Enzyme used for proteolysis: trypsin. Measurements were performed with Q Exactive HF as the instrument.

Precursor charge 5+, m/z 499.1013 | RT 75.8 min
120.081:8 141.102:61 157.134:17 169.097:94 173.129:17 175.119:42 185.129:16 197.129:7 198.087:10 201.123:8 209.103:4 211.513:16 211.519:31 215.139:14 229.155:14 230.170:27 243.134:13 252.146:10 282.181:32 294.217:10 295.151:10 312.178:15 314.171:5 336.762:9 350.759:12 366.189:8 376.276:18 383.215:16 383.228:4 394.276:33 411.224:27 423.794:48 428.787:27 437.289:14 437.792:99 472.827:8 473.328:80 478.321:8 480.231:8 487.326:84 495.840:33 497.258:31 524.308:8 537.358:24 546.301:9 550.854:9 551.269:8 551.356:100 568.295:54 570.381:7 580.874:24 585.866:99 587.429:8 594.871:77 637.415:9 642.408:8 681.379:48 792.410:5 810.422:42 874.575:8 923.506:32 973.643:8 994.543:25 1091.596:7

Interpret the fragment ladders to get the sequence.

From precursor m/z 499.1013 and charge 5+, the neutral mass comes to 2490.470 Da.

y series, read from the C-terminus, beginning at water plus a proton (19.018):
y1 175.119: +156.101 = R
y2 312.178: +137.059 = H
y3 383.215: +71.037 = A
y4 497.258: +114.043 = N
y5 568.295: +71.037 = A
y6 681.379: +113.084 = L/I
y7 810.422: +129.043 = E
y8 923.506: +113.084 = L/I
y9 994.543: +71.037 = A
y10 1091.596: +97.053 = P
Last y ion to MH+: 1399.88 = a stretch of undetermined residues

b series, read from the N-terminus, starting from a proton (1.007):
b1 587.429: +586.422 = K(+229.16) with the terminal +229.16
b ion 874.575: +287.146 = a gap, perhaps M + R, or T + W
b ion 973.643: +99.068 = V

Given the precursor mass, the b ion at 973.643 and the y ion at 1091.596 break bonds that are 427.25 apart: a stretch of undetermined residues

That gives [+229.1629]-K[+229.1629][287.146 Da]V[427.25 Da]PALELANAHR; these steps do not settle the rest. L = Leu or Ile.

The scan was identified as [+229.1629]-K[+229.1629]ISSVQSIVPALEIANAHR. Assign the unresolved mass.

ISS accounts for the 287.146 gap (calc. 287.148).
QSIV accounts for the 427.25 gap (calc. 427.243).
Calculated mass 2490.469 Da; observed 2490.470 Da.

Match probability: 99%
Fragment ions:
- 551.356: b6²⁺
- 585.866: b7-H2O²⁺
- 437.792: b4²⁺
- 169.097: internal-PA
- 487.326: b5²⁺
- 594.871: b7²⁺
- 141.102: internal-PA-CO
- 568.295: y5
- 681.379: y6
- 175.119: y1
- 810.422: y7
- 394.276: b3²⁺
- 282.181: internal-PAL
- 923.506: y8
- 497.258: y4
- 230.170: tag ion
- 428.787: b4-H2O²⁺
- 411.224: internal-PALE
- 994.543: y9
- 173.129: internal-IS-CO
- 157.134: internal-AL-CO
- 383.215: y3
- 185.129: internal-AL
- 312.178: y2
- 215.139: internal-LE-CO
- 243.134: internal-LE
- 350.759: b2²⁺
- 295.151: y2-NH3
- 294.217: b1²⁺
- 546.301: y10²⁺
- 201.123: internal-IS
- 524.308: internal-PALEI
- 973.643: b5
- 478.321: b5-H2O²⁺
- 642.408: b8-H2O²⁺
- 480.231: y4-NH3
- 366.189: y3-NH3
- 551.269: y5-NH3
- 587.429: b1
- 874.575: b4
- 1091.596: y10
- 197.129: internal-VP
- 314.171: internal-ALE
- 792.410: y7-H2O
- 209.103: internal-AH